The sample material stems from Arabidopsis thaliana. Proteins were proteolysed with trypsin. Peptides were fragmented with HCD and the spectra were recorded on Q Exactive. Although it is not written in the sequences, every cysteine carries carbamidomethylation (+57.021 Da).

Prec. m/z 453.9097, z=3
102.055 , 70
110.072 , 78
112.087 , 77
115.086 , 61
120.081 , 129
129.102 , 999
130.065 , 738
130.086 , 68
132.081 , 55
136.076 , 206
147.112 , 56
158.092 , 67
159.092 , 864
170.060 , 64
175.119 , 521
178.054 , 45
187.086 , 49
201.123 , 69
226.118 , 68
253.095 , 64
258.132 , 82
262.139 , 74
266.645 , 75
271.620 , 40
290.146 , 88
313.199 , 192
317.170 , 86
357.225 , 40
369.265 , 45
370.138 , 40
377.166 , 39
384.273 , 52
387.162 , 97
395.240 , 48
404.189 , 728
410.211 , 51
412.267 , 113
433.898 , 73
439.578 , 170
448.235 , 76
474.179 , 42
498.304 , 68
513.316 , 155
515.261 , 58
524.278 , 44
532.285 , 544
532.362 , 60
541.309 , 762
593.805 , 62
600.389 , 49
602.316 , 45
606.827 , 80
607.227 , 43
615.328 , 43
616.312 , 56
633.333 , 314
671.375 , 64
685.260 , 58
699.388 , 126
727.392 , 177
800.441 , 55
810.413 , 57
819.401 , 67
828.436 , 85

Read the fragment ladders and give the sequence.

The neutral mass is 1358.707 Da for the 3+ precursor at m/z 453.9097.

y ions, from the C-terminus, starting at water plus a proton (19.018):
y1 175.119: +156.101 = R
y2 290.146: +115.027 = D
y3 404.189: +114.043 = N
y4 532.285: +128.096 = K
y5 633.333: +101.048 = T
The gap from the last y ion to the whole peptide (MH+) is 726.38, which corresponds to a gap of unknown composition

Start at 1.007 (a proton) and follow the b series from the N-terminus:
b2 313.199: +312.192 = a mass that would fit R + R
b3 412.267: +99.068 = V
b4 541.309: +129.042 = E
b5 727.392: +186.083 = W
b6 828.436: +101.044 = T

These steps get as far as [gap 312.192]VEWTKNDR, leaving the gaps open.

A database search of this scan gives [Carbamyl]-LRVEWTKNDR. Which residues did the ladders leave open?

312.192: [Carbamyl]-LR, 312.191 by calculation
Its calculated mass is 1358.705 Da, and the precursor gives 1358.707.

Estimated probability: 0.90
Annotated peaks:
102.055	immonium E
112.087	immonium R-NH3
129.102	a1
158.092	y1-NH3
159.092	immonium W
175.119	y1
258.132	y4-NH3(2+)
266.645	y4(2+)
290.146	y2
313.199	b2
317.170	y5(2+)
384.273	a3
387.162	y3-NH3
395.240	b3-NH3
404.189	y3
410.211	y6(2+)
412.267	b3
448.235	precursor-NH3(3+)
513.316	a4
515.261	y4-NH3
524.278	b4-NH3
532.285	y4
541.309	b4
593.805	y9-NH3(2+)
602.316	y9(2+)
633.333	y5
727.392	b5
800.441	a6
828.436	b6